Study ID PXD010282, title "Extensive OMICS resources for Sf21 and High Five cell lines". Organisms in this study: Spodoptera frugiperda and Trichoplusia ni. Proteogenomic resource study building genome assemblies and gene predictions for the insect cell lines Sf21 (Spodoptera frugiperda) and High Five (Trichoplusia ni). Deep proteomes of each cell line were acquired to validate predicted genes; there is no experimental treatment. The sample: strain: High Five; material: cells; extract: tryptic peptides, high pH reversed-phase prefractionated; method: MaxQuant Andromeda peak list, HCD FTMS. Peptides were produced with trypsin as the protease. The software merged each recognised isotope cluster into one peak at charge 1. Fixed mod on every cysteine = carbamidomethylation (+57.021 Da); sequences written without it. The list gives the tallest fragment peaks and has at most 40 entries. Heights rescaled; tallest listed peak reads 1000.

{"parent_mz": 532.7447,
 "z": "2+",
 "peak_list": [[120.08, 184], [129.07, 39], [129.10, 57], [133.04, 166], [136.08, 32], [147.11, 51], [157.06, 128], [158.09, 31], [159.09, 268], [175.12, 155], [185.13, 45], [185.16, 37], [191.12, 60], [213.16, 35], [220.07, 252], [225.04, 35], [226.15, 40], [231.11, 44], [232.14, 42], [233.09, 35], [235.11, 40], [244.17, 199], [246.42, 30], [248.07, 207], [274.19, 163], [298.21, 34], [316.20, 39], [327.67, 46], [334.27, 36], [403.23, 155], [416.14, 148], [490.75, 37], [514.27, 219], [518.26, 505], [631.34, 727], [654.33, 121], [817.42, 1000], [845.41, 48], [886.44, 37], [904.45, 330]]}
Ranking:
1. CSWLDEVR | high
Elemental formula: C45H69N13O15S | Theoretical neutral mass: 1063.4757 Da | Mass error: -0.8 ppm | Bonds covered: 7 of 7 | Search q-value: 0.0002 | Protein: Heterogeneous nuclear ribonucleoprotein U-like protein 1 (LOC113505054, A0A7E5WSU1) | Species: Trichoplusia ni | Precursor neutral mass: 1063.475 Da | Stretches of unproven order: none
Peak labels:
  133.04 a1
  158.09 y1-NH3
  159.09 immonium W
  175.12 y1
  220.07 a2
  248.07 b2
  274.19 y2
  403.23 y3
  416.14 b3-H2O
  518.26 y4
  631.34 y5
  817.42 y6
  886.44 y7-H2O
  904.45 y7